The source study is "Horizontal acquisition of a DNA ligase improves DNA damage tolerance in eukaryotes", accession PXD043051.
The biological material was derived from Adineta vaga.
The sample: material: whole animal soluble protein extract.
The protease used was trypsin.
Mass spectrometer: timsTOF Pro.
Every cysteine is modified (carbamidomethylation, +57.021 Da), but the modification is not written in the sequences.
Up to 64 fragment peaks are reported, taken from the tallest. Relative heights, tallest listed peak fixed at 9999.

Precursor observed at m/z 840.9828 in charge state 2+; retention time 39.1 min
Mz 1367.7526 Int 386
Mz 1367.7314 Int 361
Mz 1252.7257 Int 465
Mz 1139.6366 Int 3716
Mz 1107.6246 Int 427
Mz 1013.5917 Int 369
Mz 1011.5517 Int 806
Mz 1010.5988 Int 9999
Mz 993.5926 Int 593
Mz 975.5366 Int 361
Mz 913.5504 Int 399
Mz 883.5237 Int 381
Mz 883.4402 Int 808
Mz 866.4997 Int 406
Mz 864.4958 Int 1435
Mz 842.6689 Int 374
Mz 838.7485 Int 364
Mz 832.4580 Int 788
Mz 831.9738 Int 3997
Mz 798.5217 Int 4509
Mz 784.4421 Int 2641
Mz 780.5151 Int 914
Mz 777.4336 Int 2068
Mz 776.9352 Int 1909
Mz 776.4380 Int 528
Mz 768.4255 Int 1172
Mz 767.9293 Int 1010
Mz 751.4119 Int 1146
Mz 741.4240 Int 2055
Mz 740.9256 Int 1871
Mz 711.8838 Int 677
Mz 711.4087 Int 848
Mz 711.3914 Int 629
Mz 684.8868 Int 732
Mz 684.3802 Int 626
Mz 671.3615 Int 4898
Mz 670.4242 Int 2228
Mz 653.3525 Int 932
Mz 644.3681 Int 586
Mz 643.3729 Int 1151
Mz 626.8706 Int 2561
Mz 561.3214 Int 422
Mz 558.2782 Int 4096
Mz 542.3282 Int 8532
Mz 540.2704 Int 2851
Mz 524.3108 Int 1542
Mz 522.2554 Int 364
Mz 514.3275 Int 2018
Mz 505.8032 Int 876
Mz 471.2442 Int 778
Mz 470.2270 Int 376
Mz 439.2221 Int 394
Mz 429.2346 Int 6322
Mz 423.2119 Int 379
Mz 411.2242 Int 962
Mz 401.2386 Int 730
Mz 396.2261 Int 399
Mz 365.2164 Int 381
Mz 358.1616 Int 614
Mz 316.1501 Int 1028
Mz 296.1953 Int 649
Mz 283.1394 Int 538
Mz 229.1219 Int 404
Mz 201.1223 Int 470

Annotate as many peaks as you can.
mz,ion
670.4242,y6+
798.5217,y7+ +K
913.5504,y8+ +N[Deamidated]
1010.5988,y9+ +P
505.8032,y9++
1252.7257,y11+ +LE
626.8706,y11++
1367.7526,y12+ +D
684.3802,y12++
740.9256,y13++ +L
784.4421,y14++ +S
201.1223,b2+ +IS
429.2346,b4+ +LD
542.3282,b5+ +L
671.3615,b6+ +E
768.4255,b7+ +P
883.4402,b8+ +N[Deamidated]
1011.5517,b9+ +K
1139.6366,b10+ +K
711.3914,b13++ +PGQ
767.9293,b14++ +L
993.5926,y9-NH3+
296.1953,b3-H2O+
411.2242,b4-H2O+
524.3108,b5-H2O+
653.3525,b6-H2O+
561.3214,b10-H2O++
401.2386,a4+
514.3275,a5+
831.9738,precursor-H2O++
832.4580,precursor-NH3++
283.1394,internal PGQ
316.1501,internal SLD
358.1616,internal DLE
396.2261,internal PGQL
470.2270,internal EPN[Deamidated]K
471.2442,internal LDLE
684.8868,y12++ iso1
741.4240,y13++ iso1

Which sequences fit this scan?
ISLDLEPN[Deamidated]KKPGQLK, confident, 99%